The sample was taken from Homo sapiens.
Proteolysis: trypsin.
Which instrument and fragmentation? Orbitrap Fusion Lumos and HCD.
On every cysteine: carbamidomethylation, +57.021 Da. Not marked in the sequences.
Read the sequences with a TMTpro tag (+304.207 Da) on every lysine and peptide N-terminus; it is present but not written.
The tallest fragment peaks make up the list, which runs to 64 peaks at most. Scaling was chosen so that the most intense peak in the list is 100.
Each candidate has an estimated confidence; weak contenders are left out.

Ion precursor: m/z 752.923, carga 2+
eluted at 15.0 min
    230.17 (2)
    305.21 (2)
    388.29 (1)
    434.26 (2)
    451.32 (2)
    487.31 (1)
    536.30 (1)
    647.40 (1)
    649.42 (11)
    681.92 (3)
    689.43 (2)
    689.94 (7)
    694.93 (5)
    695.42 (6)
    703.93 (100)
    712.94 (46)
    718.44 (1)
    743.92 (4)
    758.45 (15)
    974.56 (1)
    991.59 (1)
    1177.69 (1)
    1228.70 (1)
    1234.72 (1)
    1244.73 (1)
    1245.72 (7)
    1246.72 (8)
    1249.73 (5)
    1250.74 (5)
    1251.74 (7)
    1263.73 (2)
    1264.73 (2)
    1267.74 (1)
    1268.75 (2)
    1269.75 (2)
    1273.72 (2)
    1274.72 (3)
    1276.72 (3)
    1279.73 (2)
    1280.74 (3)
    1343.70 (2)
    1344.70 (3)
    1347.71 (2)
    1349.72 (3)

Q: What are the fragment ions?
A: {"y1 +K": 451.32, "y3 +PT": 649.42, "y6++ +VRS(+79.97)": 536.30, "b1 +E": 434.26, "b3 +VR": 689.43, "y4-H3PO4": 718.44, "y6-H3PO4++": 487.31, "b4-H3PO4": 758.45, "precursor-H3PO4++": 703.93, "precursor-H2O++": 743.92, "tag ion": 305.21}

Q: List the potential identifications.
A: EVRS(+79.97)PTK
P(correct): 98%